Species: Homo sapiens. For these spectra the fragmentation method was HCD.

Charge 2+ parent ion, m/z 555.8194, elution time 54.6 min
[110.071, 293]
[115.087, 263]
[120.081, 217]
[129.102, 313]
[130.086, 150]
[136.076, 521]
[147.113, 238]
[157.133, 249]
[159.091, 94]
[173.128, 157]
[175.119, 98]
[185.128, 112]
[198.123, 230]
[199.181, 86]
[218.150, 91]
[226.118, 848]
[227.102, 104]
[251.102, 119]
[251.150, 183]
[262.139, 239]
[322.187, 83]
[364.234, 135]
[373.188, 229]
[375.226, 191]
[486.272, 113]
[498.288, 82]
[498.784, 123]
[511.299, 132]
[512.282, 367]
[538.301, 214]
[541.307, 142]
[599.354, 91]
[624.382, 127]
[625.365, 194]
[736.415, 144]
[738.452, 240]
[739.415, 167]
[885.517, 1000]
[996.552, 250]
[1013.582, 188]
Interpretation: PQFLLHLDK (99%)
PTMs: none
Formula: C53H83N13O13
Monoisotopic mass: 1109.6233 Da
Error: +0.8 ppm
Cleavages seen: 8 of 8
Organism: Homo sapiens
Measured neutral mass: 1109.624 Da
Residues whose order the peaks leave open: none
Fragment matches:
[110.071, 293] immonium H
[115.087, 263] ?
[120.081, 217] immonium F
[129.102, 313] y1-18
[130.086, 150] y1-17
[136.076, 521] ?
[147.113, 238] y1
[157.133, 249] ?
[159.091, 94] ?
[173.128, 157] ?
[175.119, 98] ?
[185.128, 112] ?
[198.123, 230] a2
[199.181, 86] ?
[218.150, 91] ?
[226.118, 848] b2
[227.102, 104] ?
[251.102, 119] ?
[251.150, 183] internal LH
[262.139, 239] y2
[322.187, 83] ?
[364.234, 135] internal LLH
[373.188, 229] b3
[375.226, 191] y3
[486.272, 113] b4
[498.288, 82] y8-18(2+)
[498.784, 123] y8-17(2+)
[511.299, 132] internal FLLH
[512.282, 367] y4
[538.301, 214] ?
[541.307, 142] ?
[599.354, 91] b5
[624.382, 127] ?
[625.365, 194] y5
[736.415, 144] b6
[738.452, 240] y6
[739.415, 167] ?
[885.517, 1000] y7
[996.552, 250] y8-17
[1013.582, 188] y8